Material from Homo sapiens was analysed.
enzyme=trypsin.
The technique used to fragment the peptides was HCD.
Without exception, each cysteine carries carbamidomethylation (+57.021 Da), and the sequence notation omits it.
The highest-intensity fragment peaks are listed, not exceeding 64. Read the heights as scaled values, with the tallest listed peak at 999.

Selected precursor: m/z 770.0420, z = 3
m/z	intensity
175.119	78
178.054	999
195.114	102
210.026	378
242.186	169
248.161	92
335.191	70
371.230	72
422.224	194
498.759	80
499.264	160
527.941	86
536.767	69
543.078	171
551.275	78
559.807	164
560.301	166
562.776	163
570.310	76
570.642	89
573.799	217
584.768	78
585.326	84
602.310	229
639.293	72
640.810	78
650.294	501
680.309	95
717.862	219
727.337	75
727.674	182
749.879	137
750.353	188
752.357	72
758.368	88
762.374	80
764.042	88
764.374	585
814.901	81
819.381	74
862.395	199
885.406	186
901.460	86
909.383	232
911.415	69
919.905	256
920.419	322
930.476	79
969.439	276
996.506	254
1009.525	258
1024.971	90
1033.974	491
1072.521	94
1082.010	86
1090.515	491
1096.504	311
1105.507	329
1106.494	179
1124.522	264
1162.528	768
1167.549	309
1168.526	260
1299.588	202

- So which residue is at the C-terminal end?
  Lysine, written K.

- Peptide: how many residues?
  Length: 21 residues.

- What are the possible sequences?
  1) KLEVDSHSLHGPVNDEESSTK	0.99

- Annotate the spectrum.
  b2 (242.186), y2 (248.161), y3 (335.191), b3 (371.230), y4 (422.224), y5 (551.275), b10 2+ (573.799), b5 (585.326), b11 2+ (602.310), y12 2+ (650.294), y6 (680.309), y14 2+ (750.353), precursor-H2O 3+ (764.042), precursor-NH3 3+ (764.374), b15 2+ (814.901), y16 2+ (862.395), y8 (909.383), y17-NH3 2+ (911.415), y17 2+ (919.905), y18 2+ (969.439), b9 (1009.525), y19-H2O 2+ (1024.971), y19 2+ (1033.974), y20-NH3 2+ (1082.010), y20 2+ (1090.515), y10 (1105.507), y11 (1162.528), y12 (1299.588)

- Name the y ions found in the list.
  y2, y3, y4, y5, y6, y8, y10, y11, y12, y14, y16, y17, y18, y19 and y20.